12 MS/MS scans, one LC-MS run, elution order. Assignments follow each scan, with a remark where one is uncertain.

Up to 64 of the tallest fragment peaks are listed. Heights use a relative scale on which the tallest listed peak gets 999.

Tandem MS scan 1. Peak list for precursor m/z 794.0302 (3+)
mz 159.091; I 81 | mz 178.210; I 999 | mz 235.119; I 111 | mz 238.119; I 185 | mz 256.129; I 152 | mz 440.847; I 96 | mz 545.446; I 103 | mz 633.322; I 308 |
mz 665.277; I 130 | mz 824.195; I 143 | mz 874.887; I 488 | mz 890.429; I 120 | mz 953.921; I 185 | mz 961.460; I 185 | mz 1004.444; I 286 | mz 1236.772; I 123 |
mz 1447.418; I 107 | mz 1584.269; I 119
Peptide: ATTVTGTPC(cam)QEW(ox)AAQEPHSHR
Estimated confidence: 0.35
Other candidates: ATTVTGTP(ox)C(cam)QEWAAQEPHSHR (confidence 0.05)
The site of the modification is ambiguous.
Precursor neutral mass: 2379.069 Da
Fragment matches, assuming the first: [(159.091, "imm W"), (235.119, "int PH"), (256.129, "b3-H2O"), (633.322, "y5"), (874.887, "y14²⁺"), (890.429, "y7"), (953.921, "y16²⁺"), (961.460, "y8"), (1004.444, "y17²⁺")]

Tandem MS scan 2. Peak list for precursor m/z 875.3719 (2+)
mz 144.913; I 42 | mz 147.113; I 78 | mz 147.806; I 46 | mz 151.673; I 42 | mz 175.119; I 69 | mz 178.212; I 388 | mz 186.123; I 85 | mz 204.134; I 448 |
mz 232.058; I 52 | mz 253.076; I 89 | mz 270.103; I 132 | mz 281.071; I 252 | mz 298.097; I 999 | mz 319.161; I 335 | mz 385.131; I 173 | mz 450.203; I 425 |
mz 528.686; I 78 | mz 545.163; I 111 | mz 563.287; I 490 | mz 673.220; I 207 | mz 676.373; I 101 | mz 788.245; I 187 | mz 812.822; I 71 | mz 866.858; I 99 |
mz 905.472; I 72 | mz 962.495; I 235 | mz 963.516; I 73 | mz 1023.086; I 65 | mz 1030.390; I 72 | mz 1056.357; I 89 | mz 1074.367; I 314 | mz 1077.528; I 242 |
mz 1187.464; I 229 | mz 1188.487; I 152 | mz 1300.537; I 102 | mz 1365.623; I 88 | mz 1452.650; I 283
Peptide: C(cam)HSC(cam)QN(deam)GGTAILMDGK
Estimated confidence: 0.99
Elemental formula: C68H112N22O26S3; Cleavages seen: 12 of 15; Precursor neutral mass: 1748.729 Da; Stretches of unproven order: C1-H2, G8-A10
Fragment matches: [(147.113, "y1"), (186.123, "y2-H2O"), (204.134, "y2"), (270.103, "a2"), (298.097, "b2"), (319.161, "y3"), (385.131, "b3"), (450.203, "y4"), (528.686, "b10-H2O²⁺"), (545.163, "b4"), (563.287, "y5"), (673.220, "b5"), (676.373, "y6"), (788.245, "b6"), (866.858, "precursor-NH3²⁺"), (905.472, "y9"), (962.495, "y10"), (1056.357, "b10-H2O"), (1074.367, "b10"), (1077.528, "y11"), (1187.464, "b11"), (1300.537, "b12"), (1365.623, "y13"), (1452.650, "y14")]

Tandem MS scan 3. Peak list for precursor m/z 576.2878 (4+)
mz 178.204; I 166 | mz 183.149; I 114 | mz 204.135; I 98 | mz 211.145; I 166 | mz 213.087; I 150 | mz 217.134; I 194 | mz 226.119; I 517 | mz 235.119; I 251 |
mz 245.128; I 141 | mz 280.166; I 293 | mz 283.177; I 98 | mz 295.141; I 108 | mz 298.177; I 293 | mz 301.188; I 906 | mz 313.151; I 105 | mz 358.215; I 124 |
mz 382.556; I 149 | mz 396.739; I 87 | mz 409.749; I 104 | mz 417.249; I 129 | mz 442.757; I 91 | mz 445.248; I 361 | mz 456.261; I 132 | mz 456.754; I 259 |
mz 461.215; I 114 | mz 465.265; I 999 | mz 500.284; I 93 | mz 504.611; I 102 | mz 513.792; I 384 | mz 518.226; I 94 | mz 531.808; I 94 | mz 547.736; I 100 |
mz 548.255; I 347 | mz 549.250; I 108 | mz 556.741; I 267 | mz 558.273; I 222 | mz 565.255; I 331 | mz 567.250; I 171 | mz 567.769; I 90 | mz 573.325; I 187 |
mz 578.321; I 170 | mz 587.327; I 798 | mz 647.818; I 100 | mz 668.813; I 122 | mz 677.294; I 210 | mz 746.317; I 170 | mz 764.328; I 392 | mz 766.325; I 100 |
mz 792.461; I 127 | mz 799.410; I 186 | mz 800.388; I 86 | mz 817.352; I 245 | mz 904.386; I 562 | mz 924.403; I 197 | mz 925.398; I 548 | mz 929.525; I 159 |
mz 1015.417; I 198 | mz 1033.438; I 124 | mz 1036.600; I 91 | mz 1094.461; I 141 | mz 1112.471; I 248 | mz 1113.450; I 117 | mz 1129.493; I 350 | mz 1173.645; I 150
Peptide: HPLKPDIQPFPQS(-h2o)ASESC(cam)PGK
Estimated confidence: 0.50
Other candidates: HPLKPDIQPFPQSAS(-h2o)ESC(cam)PGK (confidence 0.30)
The site of the modification is ambiguous.
Precursor neutral mass: 2301.122 Da
Fragment matches, assuming the first: [(183.149, "int PL-CO"), (204.135, "y2"), (211.145, "int PL"), (213.087, "int PD"), (217.134, "int PF-CO"), (226.119, "int QP"), (235.119, "b2"), (245.128, "int PF"), (283.177, "y3-H2O"), (295.141, "int PQS(-h2o)"), (301.188, "y3"), (456.261, "b8-H2O²⁺"), (456.754, "b8-NH3²⁺"), (461.215, "y4"), (465.265, "b8²⁺"), (513.792, "b9²⁺"), (548.255, "y5"), (556.741, "y11-NH3²⁺"), (565.255, "y11²⁺"), (578.321, "b10-H2O²⁺"), (587.327, "b10²⁺"), (677.294, "y6"), (746.317, "y7-H2O"), (764.328, "y7"), (817.352, "y8-H2O"), (904.386, "y9"), (929.525, "b8"), (1015.417, "y10-NH3"), (1112.471, "y11-NH3"), (1129.493, "y11"), (1173.645, "b10")]

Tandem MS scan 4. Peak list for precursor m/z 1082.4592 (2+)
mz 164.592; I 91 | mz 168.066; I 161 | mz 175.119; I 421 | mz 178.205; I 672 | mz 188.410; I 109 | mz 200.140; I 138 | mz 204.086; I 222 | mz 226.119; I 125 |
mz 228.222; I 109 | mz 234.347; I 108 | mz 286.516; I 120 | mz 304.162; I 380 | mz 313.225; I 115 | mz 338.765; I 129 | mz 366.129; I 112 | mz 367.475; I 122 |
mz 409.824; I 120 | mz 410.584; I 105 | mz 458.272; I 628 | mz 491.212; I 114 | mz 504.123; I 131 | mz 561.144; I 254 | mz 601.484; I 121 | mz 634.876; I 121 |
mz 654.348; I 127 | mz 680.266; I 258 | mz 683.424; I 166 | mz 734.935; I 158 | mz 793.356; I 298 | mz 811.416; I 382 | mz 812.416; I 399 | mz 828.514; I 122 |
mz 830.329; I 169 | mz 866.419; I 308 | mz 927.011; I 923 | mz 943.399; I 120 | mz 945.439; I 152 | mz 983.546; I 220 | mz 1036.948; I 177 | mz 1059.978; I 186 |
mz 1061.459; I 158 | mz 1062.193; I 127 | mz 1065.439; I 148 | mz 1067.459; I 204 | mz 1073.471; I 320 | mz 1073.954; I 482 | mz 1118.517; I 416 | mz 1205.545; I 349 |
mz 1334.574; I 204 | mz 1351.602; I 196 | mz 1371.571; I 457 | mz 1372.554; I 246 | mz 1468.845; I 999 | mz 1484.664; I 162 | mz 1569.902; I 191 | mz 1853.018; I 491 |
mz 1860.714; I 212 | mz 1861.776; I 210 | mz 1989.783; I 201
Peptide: C(pyrocam)C(cam)EAGLRESPVELSC(cam)EER
Estimated confidence: 0.75
Precursor neutral mass: 2162.904 Da
Fragment matches: [(175.119, "y1"), (304.162, "y2"), (504.123, "b4"), (561.144, "b5"), (680.266, "y5"), (793.356, "y6"), (830.329, "b7"), (866.419, "y15²⁺"), (1073.471, "precursor-H2O²⁺"), (1073.954, "precursor-NH3²⁺"), (1118.517, "y9"), (1205.545, "y10"), (1334.574, "y11"), (1371.571, "b12"), (1484.664, "b13"), (1989.783, "b17")]

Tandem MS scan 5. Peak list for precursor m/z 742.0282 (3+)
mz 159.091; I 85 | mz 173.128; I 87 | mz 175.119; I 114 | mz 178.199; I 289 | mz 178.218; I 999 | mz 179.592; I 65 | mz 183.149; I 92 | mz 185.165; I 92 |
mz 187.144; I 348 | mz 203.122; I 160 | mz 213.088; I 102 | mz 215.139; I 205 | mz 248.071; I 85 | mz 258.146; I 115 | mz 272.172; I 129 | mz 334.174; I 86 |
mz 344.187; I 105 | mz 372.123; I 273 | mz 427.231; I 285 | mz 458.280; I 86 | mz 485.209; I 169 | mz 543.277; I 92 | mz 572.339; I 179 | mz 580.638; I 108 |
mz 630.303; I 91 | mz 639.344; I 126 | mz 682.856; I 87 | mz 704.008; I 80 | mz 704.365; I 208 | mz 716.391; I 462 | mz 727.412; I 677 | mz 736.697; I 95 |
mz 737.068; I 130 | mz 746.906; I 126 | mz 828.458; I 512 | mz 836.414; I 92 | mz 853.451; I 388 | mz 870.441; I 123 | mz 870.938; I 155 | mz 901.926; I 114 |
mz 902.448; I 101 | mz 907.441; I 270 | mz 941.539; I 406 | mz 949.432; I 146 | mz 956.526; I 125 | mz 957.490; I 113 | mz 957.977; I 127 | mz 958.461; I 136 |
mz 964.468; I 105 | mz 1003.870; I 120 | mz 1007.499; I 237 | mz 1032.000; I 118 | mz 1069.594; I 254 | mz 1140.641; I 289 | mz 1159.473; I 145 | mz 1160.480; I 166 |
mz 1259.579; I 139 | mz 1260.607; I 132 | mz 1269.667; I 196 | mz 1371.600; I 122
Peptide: C(pyrocam)VEISC(cam)KSPDVIHGSPISQK
Estimated confidence: 0.40
Precursor neutral mass: 2223.063 Da
Fragment matches: [(258.146, "y2-NH3"), (344.187, "y3-H2O"), (372.123, "b3"), (427.231, "y8²⁺"), (485.209, "b4"), (572.339, "y5"), (639.344, "y12²⁺"), (682.856, "y13²⁺"), (716.391, "y7"), (746.906, "y14²⁺"), (836.414, "y8-NH3"), (853.451, "y8"), (870.441, "y16²⁺"), (870.938, "y16²⁺ 13C"), (1159.473, "b10"), (1160.480, "b10 13C")]

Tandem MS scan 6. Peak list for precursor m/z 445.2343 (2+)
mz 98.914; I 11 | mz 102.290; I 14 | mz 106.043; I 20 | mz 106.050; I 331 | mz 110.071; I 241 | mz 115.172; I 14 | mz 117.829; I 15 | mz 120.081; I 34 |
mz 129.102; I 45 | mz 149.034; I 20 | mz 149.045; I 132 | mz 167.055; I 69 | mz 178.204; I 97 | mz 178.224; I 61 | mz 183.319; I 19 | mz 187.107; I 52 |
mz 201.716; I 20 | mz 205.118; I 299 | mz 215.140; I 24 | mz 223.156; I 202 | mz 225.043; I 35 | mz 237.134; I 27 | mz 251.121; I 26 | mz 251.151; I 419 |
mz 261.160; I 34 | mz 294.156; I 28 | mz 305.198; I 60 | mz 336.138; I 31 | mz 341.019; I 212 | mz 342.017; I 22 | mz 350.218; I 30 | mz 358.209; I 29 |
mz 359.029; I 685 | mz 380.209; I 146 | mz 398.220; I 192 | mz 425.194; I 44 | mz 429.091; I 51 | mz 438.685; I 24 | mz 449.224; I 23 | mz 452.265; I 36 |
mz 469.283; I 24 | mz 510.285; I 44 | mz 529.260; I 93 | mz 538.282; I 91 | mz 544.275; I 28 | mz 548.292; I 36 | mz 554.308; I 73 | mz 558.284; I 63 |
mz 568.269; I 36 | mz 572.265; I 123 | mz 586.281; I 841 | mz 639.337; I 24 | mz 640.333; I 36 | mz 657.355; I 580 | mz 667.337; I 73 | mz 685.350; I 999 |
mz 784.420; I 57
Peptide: HLFMGVVS
Estimated confidence: 0.99
Elemental formula: C41H64N10O10S; Cleavages seen: 6 of 7; Precursor neutral mass: 888.454 Da; Stretches of unproven order: H1-L2
Fragment matches: [(106.050, "y1"), (110.071, "imm H"), (120.081, "imm F"), (187.107, "y2-H2O"), (205.118, "y2"), (223.156, "a2"), (251.151, "b2"), (261.160, "int LF"), (336.138, "int FMG"), (380.209, "b3-H2O"), (398.220, "b3"), (449.224, "int LFMG"), (529.260, "b4"), (558.284, "a5"), (568.269, "b5-H2O"), (586.281, "b5"), (657.355, "a6"), (667.337, "b6-H2O"), (685.350, "b6"), (784.420, "b7")]

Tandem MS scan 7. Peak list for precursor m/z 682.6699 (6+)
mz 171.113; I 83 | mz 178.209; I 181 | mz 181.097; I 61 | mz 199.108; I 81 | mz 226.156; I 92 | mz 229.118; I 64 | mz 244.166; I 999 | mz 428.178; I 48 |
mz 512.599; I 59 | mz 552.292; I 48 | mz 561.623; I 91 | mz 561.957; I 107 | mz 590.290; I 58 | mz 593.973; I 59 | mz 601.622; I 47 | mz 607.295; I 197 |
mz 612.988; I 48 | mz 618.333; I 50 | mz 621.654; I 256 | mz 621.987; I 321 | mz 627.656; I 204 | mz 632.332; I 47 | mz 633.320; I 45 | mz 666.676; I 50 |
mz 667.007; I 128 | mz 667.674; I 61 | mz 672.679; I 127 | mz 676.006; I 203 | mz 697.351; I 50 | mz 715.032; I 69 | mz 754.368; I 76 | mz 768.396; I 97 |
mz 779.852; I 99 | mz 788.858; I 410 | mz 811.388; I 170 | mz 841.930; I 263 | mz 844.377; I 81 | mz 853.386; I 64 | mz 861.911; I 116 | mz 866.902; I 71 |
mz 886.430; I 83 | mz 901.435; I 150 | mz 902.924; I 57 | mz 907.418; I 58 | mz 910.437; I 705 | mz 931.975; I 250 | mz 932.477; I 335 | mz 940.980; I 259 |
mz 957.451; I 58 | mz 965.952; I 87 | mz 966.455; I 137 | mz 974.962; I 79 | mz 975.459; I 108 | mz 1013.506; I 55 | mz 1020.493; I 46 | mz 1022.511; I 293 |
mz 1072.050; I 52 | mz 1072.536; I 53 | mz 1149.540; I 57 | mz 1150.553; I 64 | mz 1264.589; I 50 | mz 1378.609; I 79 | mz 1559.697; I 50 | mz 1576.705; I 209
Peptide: MNTFQASVSFKDVTVEFTQEEWQHMGPVERTLYR
Estimated confidence: 0.30
Precursor neutral mass: 4089.976 Da
Fragment matches: [(901.435, "y14²⁺"), (957.451, "b24³⁺"), (965.952, "y15²⁺"), (966.455, "b17²⁺")]

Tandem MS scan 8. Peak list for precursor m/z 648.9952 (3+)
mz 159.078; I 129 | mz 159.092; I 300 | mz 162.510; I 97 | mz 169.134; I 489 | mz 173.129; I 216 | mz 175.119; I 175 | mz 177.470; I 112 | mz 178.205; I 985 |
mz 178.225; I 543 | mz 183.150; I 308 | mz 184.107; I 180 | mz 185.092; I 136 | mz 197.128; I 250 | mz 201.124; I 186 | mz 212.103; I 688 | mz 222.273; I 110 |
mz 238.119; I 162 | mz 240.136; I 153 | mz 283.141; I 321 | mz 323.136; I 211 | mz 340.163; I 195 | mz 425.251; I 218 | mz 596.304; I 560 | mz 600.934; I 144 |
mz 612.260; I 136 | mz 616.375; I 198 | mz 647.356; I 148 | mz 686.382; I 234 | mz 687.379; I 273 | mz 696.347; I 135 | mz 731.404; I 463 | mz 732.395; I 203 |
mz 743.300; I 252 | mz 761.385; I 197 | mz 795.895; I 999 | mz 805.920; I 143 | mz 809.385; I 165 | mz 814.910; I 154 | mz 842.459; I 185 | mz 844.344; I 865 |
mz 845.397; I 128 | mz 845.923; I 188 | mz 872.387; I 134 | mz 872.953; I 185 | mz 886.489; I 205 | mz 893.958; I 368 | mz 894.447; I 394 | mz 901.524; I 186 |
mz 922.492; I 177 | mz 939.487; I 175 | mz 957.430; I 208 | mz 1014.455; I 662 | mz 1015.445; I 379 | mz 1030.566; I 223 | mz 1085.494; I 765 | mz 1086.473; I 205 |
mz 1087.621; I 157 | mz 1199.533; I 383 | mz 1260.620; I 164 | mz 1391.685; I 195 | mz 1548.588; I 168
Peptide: GTPVAQMTEDAIDAERLK
Estimated confidence: 0.90
Elemental formula: C81H137N23O30S; Cleavages seen: 6 of 17; Precursor neutral mass: 1943.964 Da; Stretches of unproven order: G1-T2, P3-V4, A5-Q6, M7-E9, D10-I12, A14-K18
Fragment matches: [(159.078, "b2"), (238.119, "b3-H2O"), (596.304, "y16³⁺"), (616.375, "y5"), (696.347, "y12²⁺"), (731.404, "y6"), (795.895, "y14²⁺"), (893.958, "y16²⁺"), (1030.566, "y9"), (1391.685, "y12")]

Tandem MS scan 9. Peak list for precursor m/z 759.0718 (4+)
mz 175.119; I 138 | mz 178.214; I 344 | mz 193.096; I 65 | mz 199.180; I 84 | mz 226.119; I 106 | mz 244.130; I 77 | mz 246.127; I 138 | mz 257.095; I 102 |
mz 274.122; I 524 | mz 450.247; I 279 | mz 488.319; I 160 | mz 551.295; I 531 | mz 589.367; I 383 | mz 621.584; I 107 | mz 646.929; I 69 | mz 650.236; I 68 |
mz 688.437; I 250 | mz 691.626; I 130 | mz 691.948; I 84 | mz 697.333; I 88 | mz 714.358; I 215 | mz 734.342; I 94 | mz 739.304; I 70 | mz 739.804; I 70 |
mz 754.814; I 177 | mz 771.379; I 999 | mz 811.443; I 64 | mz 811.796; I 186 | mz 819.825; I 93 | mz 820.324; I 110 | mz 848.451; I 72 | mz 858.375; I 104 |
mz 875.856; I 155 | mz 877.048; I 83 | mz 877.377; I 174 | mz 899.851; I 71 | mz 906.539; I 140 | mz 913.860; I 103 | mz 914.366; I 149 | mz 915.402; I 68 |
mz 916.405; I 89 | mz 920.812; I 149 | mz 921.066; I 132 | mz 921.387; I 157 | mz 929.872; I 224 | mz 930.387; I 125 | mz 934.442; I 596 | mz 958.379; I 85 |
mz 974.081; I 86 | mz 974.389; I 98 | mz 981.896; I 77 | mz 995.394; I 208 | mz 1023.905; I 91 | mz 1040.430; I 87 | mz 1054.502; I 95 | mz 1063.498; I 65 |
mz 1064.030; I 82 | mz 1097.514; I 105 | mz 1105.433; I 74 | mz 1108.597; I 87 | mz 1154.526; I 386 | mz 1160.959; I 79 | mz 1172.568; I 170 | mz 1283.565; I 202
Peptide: LC(cam)MGPSPNLC(cam)EPNNKEGYYGYTGAFR and a calcium ion in place of two protons (+37.947 Da), position not fixed by the fragments
Estimated confidence: 0.40
Precursor neutral mass: 3032.258 Da
Fragment matches: [(175.119, "y1"), (246.127, "a2"), (274.122, "b2"), (450.247, "y4"), (551.295, "y5"), (697.333, "y6-NH3"), (714.358, "y6"), (754.814, "precursor-NH3⁴⁺"), (771.379, "y7"), (875.856, "b15²⁺"), (877.048, "y23³⁺"), (877.377, "y23³⁺ 13C"), (934.442, "y8"), (1023.905, "y17-NH3²⁺"), (1097.514, "y9"), (1154.526, "y10"), (1283.565, "y11")]

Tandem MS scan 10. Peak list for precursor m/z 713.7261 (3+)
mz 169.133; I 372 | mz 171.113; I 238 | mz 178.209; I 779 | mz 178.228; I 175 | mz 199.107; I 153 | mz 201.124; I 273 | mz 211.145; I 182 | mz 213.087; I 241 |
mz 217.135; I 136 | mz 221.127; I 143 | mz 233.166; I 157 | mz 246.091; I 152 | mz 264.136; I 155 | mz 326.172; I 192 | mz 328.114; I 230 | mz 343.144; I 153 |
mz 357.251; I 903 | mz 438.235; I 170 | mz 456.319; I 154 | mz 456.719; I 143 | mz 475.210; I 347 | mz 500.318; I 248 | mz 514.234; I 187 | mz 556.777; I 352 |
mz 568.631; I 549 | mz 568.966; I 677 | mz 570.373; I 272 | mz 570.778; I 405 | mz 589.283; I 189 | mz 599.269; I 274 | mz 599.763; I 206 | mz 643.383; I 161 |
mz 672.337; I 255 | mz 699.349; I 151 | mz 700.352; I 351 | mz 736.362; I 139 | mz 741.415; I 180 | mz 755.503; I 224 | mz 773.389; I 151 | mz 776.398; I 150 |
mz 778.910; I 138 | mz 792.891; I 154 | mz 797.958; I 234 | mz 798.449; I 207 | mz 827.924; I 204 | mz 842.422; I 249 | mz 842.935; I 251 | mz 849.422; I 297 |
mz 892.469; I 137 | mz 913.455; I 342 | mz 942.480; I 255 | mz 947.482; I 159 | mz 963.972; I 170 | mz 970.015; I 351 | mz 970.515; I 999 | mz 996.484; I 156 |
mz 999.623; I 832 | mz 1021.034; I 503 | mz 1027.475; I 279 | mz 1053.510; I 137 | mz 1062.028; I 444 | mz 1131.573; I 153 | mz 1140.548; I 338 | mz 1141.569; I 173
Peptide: GRTC(cam)PKPDDLPFSIVVPLK
Estimated confidence: 0.99
Elemental formula: C97H159N25O27S; Cleavages seen: 10 of 18; Precursor neutral mass: 2138.156 Da; Stretches of unproven order: G1-C4, P5-K6, P7-D8, P11-F12, P17-K19
Fragment matches: [(326.172, "int DLP"), (328.114, "int PDD"), (357.251, "y3"), (438.235, "int PKPD"), (456.319, "y4"), (456.719, "b8²⁺"), (475.210, "b4"), (500.318, "y9²⁺"), (514.234, "b9²⁺"), (570.778, "b10²⁺"), (643.383, "int PFSIVV"), (700.352, "b6"), (736.362, "b13²⁺"), (755.503, "y7"), (792.891, "b14²⁺"), (842.422, "b15²⁺"), (999.623, "y9"), (1027.475, "b9"), (1140.548, "b10")]

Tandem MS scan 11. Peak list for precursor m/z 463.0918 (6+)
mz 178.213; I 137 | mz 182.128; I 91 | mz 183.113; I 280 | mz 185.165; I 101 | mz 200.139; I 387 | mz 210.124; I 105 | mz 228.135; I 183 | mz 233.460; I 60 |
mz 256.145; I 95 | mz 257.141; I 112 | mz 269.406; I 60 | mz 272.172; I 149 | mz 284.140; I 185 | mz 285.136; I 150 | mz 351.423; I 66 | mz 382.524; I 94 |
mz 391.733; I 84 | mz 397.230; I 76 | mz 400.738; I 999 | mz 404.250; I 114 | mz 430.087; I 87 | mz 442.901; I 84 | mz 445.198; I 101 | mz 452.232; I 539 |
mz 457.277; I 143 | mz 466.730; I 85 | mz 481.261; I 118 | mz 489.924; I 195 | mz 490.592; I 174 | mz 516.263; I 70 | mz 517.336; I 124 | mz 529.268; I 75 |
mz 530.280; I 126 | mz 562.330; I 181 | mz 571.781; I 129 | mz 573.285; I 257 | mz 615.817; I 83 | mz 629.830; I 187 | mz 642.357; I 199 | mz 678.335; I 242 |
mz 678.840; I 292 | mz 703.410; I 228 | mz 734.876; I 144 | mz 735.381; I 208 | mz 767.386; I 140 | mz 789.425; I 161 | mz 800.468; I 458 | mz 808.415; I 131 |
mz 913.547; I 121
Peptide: QVPAHARDFHVNLFQVLPWLKEK as its M+1 isotope
Estimated confidence: 0.90
Elemental formula: C131H198N36O31; Cleavages seen: 7 of 22; Precursor neutral mass: 2772.507 Da (M+1 peak); Stretches of unproven order: Q1-V2, P3-V11, N12-V16, K21-K23
Fragment matches: [(200.139, "a2"), (210.124, "b2-H2O"), (228.135, "b2"), (256.145, "int PW-CO"), (257.141, "int FH-CO"), (284.140, "int PW"), (285.136, "int FH"), (391.733, "y6-H2O²⁺"), (400.738, "y6²⁺"), (404.250, "y3"), (457.277, "y7²⁺"), (516.263, "b5-NH3"), (517.336, "y4"), (562.330, "y9-NH3²⁺"), (571.781, "b10-NH3²⁺"), (629.830, "b11²⁺"), (678.335, "b12-NH3²⁺"), (678.840, "b12-NH3²⁺ 13C"), (703.410, "y5"), (734.876, "b13-NH3²⁺"), (735.381, "b13-NH3²⁺ 13C"), (800.468, "y6"), (808.415, "b14-NH3²⁺"), (913.547, "y7")]

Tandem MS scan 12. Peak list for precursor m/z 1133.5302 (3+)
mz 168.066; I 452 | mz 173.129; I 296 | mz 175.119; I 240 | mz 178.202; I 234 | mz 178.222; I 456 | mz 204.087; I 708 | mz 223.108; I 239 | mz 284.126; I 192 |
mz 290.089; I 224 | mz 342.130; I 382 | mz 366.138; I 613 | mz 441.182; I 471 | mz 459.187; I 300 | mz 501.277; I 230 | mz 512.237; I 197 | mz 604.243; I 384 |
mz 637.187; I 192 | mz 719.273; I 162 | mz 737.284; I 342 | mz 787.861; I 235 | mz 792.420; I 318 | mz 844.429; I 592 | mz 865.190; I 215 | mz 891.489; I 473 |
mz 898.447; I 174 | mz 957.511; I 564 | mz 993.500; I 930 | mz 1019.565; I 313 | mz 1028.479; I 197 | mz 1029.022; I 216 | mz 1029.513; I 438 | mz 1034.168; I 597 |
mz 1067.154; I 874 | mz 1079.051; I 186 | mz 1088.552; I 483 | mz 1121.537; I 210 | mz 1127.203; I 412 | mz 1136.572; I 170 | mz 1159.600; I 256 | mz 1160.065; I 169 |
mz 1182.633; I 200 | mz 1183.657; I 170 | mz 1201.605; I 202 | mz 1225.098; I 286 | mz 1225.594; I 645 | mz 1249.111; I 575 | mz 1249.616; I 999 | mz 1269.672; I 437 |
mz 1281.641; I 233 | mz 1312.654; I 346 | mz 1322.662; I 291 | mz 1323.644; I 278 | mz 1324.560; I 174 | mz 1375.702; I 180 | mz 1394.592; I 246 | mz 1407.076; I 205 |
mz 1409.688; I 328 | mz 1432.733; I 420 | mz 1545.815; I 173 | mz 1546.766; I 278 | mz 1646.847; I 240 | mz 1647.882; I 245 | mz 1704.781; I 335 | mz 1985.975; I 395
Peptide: QPYSYDFPEDVAPALGTSFSHMLGATNPTQR as its M+1 isotope
Estimated confidence: 0.90
Elemental formula: C151H221N39O49S; Cleavages seen: 13 of 30; Precursor neutral mass: 3397.569 Da (M+1 peak); Stretches of unproven order: Q1-D6, P8-V11, P13-L15, G16-T17, S18-F19, G24-N27, P28-Q30
Fragment matches: [(175.119, "y1"), (342.130, "int PED"), (459.187, "b4-NH3"), (501.277, "y4"), (512.237, "int PEDVA"), (737.284, "b6-NH3"), (844.429, "y8"), (957.511, "y9"), (993.500, "y19²⁺"), (1029.022, "y20²⁺"), (1088.552, "y10"), (1127.203, "precursor-H2O³⁺"), (1225.594, "y11"), (1249.111, "y24²⁺"), (1249.616, "y24²⁺ 13C"), (1312.654, "y12"), (1322.662, "y25²⁺"), (1324.560, "b11-NH3"), (1394.592, "b12-H2O"), (1546.766, "y14"), (1704.781, "y16"), (1985.975, "y19")]

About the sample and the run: Source species: Macaca mulatta. Sample details: material: depleted plasma; health: cortical injury of primary motor cortex; time: 14 days after injury (before second infusion). Protease used: trypsin. Spectra were recorded on Orbitrap Fusion Lumos using HCD fragmentation.